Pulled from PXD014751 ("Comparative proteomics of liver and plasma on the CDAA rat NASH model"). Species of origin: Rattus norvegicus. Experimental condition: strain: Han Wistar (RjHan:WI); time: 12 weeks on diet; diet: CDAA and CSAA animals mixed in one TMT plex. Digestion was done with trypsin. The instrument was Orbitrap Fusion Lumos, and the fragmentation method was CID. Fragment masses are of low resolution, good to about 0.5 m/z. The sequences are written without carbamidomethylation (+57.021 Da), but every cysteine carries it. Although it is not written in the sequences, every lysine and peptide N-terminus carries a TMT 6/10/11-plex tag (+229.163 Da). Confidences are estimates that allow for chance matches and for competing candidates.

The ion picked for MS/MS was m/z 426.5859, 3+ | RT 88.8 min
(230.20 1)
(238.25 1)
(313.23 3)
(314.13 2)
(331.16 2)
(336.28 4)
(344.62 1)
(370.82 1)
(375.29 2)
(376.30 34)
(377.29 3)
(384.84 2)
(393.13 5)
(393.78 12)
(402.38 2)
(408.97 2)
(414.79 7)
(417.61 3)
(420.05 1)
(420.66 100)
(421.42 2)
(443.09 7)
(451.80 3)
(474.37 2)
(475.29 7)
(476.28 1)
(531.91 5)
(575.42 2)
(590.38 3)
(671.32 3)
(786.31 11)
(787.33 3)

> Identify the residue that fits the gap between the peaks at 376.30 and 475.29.
The step is 98.99; valine (V) has residue mass 99.07 and matches it.

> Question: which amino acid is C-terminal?
K = lysine.

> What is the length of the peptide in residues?
Residue count: 7.

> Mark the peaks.
* 376.30 = y1+ +K
* 475.29 = y2+ +V
* 474.37 = y6++
* 402.38 = b5++
* 451.80 = b6++ +V
* 786.31 = b5-NH3+
* 393.13 = b5-H2O++
* 420.66 = precursor-H2O+++
* 377.29 = y1+ isotope
* 476.28 = y2+ isotope
* 787.33 = b5-NH3+ isotope

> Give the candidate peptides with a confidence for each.
TEQSQVK
Est. probability: 90%
Competing matches: n/a

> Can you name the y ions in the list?
y1, y2 and y6.

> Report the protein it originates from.
Histone deacetylase 8 (Hdac8, A0A8I5ZP78), residues 393 to 399.